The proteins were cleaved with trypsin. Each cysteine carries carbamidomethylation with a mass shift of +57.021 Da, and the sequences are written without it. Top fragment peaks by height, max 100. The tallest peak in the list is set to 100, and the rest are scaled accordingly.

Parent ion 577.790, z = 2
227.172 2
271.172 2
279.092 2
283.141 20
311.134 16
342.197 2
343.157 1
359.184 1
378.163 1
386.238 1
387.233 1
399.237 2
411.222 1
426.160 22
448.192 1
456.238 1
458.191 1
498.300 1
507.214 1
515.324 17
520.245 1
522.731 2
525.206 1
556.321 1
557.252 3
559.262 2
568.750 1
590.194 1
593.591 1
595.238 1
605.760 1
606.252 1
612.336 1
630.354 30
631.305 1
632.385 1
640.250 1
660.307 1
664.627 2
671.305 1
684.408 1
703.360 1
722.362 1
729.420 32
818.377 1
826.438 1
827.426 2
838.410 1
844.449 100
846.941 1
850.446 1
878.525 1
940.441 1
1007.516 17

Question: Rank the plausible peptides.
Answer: FYDVDNIIR
Probability: 99%

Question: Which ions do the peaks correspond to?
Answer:
int II 227.172
y2-17 271.172
int YD 279.092
a2 283.141
b2 311.134
int DNI 343.157
int YDV 378.163
b3 426.160
int DNII 456.238
y4-17 498.300
b4-18 507.214
y4 515.324
y5-18 612.336
y5 630.354
b5 640.250
y6 729.420
y7-18 826.438
y7-17 827.426
y7 844.449
y8 1007.516

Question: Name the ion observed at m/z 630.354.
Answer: The ion y5 accounts for m/z 630.354: the last 5 residues (DNIIR), charge 1+.

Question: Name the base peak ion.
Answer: The ion y7 accounts for m/z 844.449: the last 7 residues (DVDNIIR), charge 1+.

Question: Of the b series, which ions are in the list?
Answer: b2, b3 and b5.